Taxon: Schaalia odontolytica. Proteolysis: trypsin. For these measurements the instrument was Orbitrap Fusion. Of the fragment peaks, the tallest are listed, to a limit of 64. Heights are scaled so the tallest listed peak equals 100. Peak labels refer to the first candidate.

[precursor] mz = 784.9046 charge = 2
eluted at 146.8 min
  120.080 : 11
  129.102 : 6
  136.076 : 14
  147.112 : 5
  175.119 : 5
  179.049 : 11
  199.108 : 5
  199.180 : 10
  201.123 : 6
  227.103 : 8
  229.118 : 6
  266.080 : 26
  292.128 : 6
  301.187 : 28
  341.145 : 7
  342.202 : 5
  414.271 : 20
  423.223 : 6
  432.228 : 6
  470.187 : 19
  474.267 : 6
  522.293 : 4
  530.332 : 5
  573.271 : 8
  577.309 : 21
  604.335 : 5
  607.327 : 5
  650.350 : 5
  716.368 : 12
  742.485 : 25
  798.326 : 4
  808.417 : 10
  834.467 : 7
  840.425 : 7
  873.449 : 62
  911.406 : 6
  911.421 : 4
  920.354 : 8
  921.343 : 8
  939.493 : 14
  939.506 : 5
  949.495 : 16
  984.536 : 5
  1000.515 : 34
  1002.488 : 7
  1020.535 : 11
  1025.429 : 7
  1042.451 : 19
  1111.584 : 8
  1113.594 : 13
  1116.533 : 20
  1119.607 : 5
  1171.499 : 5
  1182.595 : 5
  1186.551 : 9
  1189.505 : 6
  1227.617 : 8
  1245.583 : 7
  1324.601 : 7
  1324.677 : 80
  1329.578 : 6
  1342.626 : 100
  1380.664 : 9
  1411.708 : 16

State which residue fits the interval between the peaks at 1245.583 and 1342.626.
The peaks are 97.043 apart, matching proline (P) with residue mass 97.053.

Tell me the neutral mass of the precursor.
Mass (neutral) 1567.795 Da, computed as (m/z − 1.00728) × 2.

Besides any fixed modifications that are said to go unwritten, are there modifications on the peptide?
No, none.

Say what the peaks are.
ion	m/z
y1 +K	147.112
y3 +PG	301.187
y4 +M	432.228
y9	873.449
y10 +E	1002.488
y11 +N	1116.533
y12 +E	1245.583
y13 +P	1342.626
y1-H2O	129.102
a2	199.180
int(PEN)	341.145
int(PENE)	470.187
int(PGSSIM)	573.271

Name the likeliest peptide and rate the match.
IIPENEPGSSIMPGK
Confidence: 99%
Alternative assignments: none in contention

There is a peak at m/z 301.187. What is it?
The peak at m/z 301.187 is y3: the last 3 residues (PGK), charge 1+.